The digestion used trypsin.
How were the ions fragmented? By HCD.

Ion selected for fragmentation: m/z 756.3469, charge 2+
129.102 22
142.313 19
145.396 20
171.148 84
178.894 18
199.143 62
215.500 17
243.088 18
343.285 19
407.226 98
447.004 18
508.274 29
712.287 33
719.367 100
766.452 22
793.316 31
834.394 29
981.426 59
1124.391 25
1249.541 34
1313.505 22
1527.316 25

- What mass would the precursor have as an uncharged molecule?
  M = (m/z − 1.00728) × 2 = 1510.679 Da.

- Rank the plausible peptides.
  VVANM[+15.9949]M[+15.9949]DPNTPYK
Estimated confidence: secure, 99%
Alternatives: none found

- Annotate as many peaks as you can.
  y1-H2O: 129.102
a2: 171.148
b2: 199.143
y3: 407.226
y4: 508.274
y6: 719.367
b7: 793.316
y7: 834.394
y8: 981.426
y11-CH4SO: 1249.541